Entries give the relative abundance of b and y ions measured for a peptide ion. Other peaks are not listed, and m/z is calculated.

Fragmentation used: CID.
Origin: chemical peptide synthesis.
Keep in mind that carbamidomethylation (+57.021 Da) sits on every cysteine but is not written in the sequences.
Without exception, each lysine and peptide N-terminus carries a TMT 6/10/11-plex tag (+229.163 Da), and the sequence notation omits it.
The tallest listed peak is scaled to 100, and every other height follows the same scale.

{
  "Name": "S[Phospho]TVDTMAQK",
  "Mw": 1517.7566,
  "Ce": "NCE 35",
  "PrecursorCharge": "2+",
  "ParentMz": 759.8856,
  "mzs": [376.276, 397.169, 498.216, 504.334, 561.805, 575.371, 597.285, 706.412, 712.312, 807.460, 813.359, 922.487, 944.400, 1015.437, 1021.555, 1122.603, 1143.495],
  "intensities": [23, 12, 2, 17, 3, 27, 10, 19, 78, 100, 2, 31, 3, 9, 12, 31, 10],
  "assignment": ["y_1", "b_1", "b_2", "y_2", "y_8++", "y_3", "b_3", "y_4", "b_4", "y_5", "b_5", "y_6", "b_6", "b_7", "y_7", "y_8", "b_8"]
}

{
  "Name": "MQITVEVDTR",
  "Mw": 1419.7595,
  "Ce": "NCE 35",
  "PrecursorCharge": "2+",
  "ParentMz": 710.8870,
  "mzs": [276.167, 361.211, 489.269, 490.262, 602.353, 619.305, 703.401, 718.373, 802.469, 819.421, 931.512, 932.505, 1030.580, 1060.563, 1145.607, 1246.655],
  "intensities": [62, 4, 7, 8, 7, 2, 5, 1, 7, 5, 15, 8, 6, 7, 100, 3],
  "assignment": ["y_2", "b_1", "b_2", "y_4", "b_3", "y_5", "b_4", "y_6", "b_5", "y_7", "b_6", "y_8", "b_7", "y_9", "b_8", "b_9"]
}

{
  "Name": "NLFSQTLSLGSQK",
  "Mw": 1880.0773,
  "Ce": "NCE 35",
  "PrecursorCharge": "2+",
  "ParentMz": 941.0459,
  "mzs": [344.213, 376.276, 457.297, 504.334, 591.366, 604.366, 648.388, 691.398, 761.472, 819.456, 848.504, 920.504, 961.588, 1033.588, 1062.636, 1120.620, 1190.694, 1233.704, 1277.726, 1290.725, 1377.758, 1424.795, 1505.816, 1537.879],
  "intensities": [35, 26, 48, 16, 23, 55, 97, 27, 78, 43, 100, 37, 41, 46, 50, 40, 24, 16, 73, 17, 11, 48, 12, 21],
  "assignment": ["b_1", "y_1", "b_2", "y_2", "y_3", "b_3", "y_4", "b_4", "y_5", "b_5", "y_6", "b_6", "y_7", "b_7", "y_8", "b_8", "y_9", "b_9", "y_10", "b_10", "b_11", "y_11", "b_12", "y_12"]
}

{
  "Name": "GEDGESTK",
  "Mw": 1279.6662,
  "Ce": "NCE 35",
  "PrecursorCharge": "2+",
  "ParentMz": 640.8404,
  "mzs": [287.192, 375.713, 376.276, 416.234, 433.227, 477.323, 531.261, 564.355, 588.283, 693.398, 717.325, 750.419, 804.357, 865.446, 905.405, 994.489],
  "intensities": [5, 1, 10, 14, 1, 6, 100, 26, 13, 3, 17, 100, 4, 13, 5, 2],
  "assignment": ["b_1", "y_5++", "y_1", "b_2", "y_6++", "y_2", "b_3", "y_3", "b_4", "y_4", "b_5", "y_5", "b_6", "y_6", "b_7", "y_7"]
}

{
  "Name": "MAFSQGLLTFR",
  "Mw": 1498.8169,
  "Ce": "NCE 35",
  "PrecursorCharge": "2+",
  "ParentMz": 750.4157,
  "mzs": [322.187, 325.205, 361.211, 417.745, 423.235, 432.248, 536.319, 579.316, 649.403, 666.348, 706.425, 794.407, 834.483, 851.428, 921.515, 964.512, 1068.584, 1077.596, 1139.621, 1178.644, 1325.713],
  "intensities": [9, 4, 100, 7, 14, 89, 21, 59, 14, 29, 38, 27, 23, 54, 59, 55, 48, 30, 57, 12, 9],
  "assignment": ["y_2", "y_5++", "b_1", "y_7++", "y_3", "b_2", "y_4", "b_3", "y_5", "b_4", "y_6", "b_5", "y_7", "b_6", "y_8", "b_7", "y_9", "b_8", "y_10", "b_9", "b_10"]
}

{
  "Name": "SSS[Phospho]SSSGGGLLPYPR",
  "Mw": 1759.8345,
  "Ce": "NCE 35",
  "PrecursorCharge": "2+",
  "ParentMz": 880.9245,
  "mzs": [532.288, 645.372, 679.311, 745.297, 758.456, 815.477, 832.329, 872.499, 929.520, 946.372, 1003.393, 1016.552, 1103.584, 1116.477, 1190.616, 1229.561, 1357.615, 1489.677],
  "intensities": [5, 4, 2, 1, 3, 3, 100, 3, 2, 1, 2, 1, 1, 2, 4, 3, 2, 1],
  "assignment": ["y_4", "y_5", "y_13++", "b_5", "y_6", "y_7", "b_6", "y_8", "y_9", "b_8", "b_9", "y_10", "y_11", "b_10", "y_12", "b_11", "y_13", "b_13"]
}